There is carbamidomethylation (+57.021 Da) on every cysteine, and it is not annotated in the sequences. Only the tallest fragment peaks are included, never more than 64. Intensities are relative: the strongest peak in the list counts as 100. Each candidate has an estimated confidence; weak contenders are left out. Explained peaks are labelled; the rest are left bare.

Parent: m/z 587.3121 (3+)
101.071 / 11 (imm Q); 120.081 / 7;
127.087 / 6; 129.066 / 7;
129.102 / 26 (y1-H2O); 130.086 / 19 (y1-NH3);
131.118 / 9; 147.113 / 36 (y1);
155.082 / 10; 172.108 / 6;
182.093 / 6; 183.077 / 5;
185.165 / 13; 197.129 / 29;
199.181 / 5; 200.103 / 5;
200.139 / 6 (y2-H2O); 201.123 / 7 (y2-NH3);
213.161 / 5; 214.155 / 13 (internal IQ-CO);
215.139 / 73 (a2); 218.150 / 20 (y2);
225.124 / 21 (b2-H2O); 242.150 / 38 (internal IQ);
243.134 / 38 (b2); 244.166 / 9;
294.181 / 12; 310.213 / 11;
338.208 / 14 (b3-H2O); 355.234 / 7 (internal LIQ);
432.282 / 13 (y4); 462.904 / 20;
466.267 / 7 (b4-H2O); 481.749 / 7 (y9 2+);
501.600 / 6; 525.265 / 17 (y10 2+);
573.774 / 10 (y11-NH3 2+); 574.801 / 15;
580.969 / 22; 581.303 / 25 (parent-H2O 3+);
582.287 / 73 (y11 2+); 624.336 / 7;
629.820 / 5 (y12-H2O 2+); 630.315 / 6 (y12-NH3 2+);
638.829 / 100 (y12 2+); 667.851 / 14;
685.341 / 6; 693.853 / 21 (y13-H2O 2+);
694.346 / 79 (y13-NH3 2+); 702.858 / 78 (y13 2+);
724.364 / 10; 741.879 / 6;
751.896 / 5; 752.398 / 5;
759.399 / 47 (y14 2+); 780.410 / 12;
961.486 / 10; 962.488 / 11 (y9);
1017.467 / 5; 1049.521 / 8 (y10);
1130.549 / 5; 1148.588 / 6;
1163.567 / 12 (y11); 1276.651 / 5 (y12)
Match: ELIQINSGSDRDTLAK
ID confidence: 0.99
Other candidates: none
PTMs: none | Precursor error: +1.9 ppm | Explained intensity: 74% | Bond coverage: 9 of 15 | Organism: Homo sapiens | Measured neutral mass: 1758.914 Da

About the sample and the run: Material from Homo sapiens was analysed. The sample: material: colorectal tissue, microdissected cells (FFPE); clinical group: normal mucosa. Spectra were acquired by HCD fragmentation.